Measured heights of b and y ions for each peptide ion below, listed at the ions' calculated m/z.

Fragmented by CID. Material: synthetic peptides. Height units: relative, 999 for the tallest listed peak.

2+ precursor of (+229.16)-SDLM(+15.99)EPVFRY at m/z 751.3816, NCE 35
660.845 666 b9^2
681.372 999 y5
821.391 500 b5
1017.512 166 b7

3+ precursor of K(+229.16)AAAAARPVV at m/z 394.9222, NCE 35
118.086 30 y1
215.155 20 b2^2
250.673 80 b3^2
286.192 519 b4^2
306.695 300 y6^2
314.207 140 y3
321.710 999 b5^2
342.214 599 y7^2
357.229 390 b6^2
377.732 270 y8^2
413.251 60 y9^2
429.302 190 b2
435.280 400 b7^2
470.309 210 y4
483.806 20 b8^2
500.339 509 b3
533.340 559 b9^2
541.346 699 y5
571.377 190 b4
612.383 370 y6
683.420 80 y7

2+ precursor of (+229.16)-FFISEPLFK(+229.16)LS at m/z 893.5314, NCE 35
377.239 230 b1
524.307 380 b2
576.392 90 y3
637.391 360 b3
705.416 30 y10^2
723.460 120 y4
724.423 230 b4
784.468 999 b9^2
836.544 160 y5
841.010 989 b10^2
853.466 589 b5
933.597 849 y6
950.518 40 b6
1062.640 140 y7
1063.603 130 b7
1149.672 500 y8
1210.671 60 b8
1262.756 220 y9
1409.824 230 y10

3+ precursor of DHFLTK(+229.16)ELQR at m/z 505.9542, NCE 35
175.119 10 y1
253.093 210 b2
400.162 110 b3
416.262 50 y3
451.785 40 y5^2
486.279 60 b6^2
502.309 20 y6^2
513.246 20 b4
545.304 50 y4
550.801 50 b7^2
558.851 310 y7^2
607.343 20 b8^2
632.385 999 y8^2
671.372 20 b9^2

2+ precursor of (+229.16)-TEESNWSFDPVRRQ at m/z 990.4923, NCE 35
460.260 30 b2
589.303 40 b3
655.400 480 y5
676.335 10 b4
696.344 10 y11^2
790.378 50 b5
839.407 20 b12^2
917.495 270 y7
976.457 30 b6
1063.489 20 b7
1190.607 10 y9
1210.558 20 b8
1325.585 999 b9
1391.682 20 y11

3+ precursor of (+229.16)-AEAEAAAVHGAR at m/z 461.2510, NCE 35
175.119 60 y1
220.622 310 y4^2
246.156 30 y2
270.156 170 y5^2
301.207 10 b1
303.178 470 y3
305.675 210 y6^2
341.193 190 y7^2
376.712 260 y8^2
430.250 70 b2
440.236 999 y4
441.233 390 y9^2
476.752 50 y10^2
501.287 150 b3
539.305 470 y5
540.288 340 b9^2
541.273 160 y11^2
568.799 40 b10^2
604.317 80 b11^2
610.342 340 y6
630.330 380 b4
681.379 130 y7
701.367 430 b5
752.416 40 y8
772.404 200 b6
843.441 310 b7
942.509 140 b8

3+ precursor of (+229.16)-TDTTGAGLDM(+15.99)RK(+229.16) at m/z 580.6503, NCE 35
340.210 999 y3^2
376.276 100 y1
446.245 200 b2
647.853 200 y10^2
648.340 200 b4
1061.531 699 b9

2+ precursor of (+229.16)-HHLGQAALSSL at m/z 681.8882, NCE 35
219.134 10 y2
306.166 20 y3
367.229 60 b1
401.730 100 b5^2
419.250 20 y4
437.248 430 b6^2
472.767 759 b7^2
490.287 40 y5
498.777 10 y10^2
504.288 120 b2
529.309 999 b8^2
561.324 40 y6
572.825 440 b9^2
616.341 490 b10^2
617.372 390 b3
674.394 280 b4
746.404 50 y8
802.452 100 b5
859.488 40 y9
873.489 110 b6
944.526 130 b7
996.547 40 y10
1057.610 50 b8

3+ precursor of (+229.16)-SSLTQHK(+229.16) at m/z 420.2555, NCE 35
257.171 855 y2^2
317.202 21 b1
321.200 51 y3^2
371.724 175 y4^2
376.276 999 y1
404.234 206 b2
428.266 330 y5^2
442.245 401 b6^2
471.782 31 y6^2
513.335 958 y2
517.318 216 b3
618.366 288 b4
641.393 103 y3
742.441 21 y4
746.425 360 b5

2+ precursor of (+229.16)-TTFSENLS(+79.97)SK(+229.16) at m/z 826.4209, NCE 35
331.218 90 b1
376.276 999 y1
432.266 30 b2
463.308 400 y2
579.334 120 b3
630.306 40 y3
661.316 30 y9^2
666.366 60 b4
743.390 30 y4
795.409 300 b5
857.433 70 y5
909.452 70 b6
1022.536 140 b7
1073.508 70 y7
1189.534 20 b8
1220.576 40 y8
1276.566 20 b9
1321.624 20 y9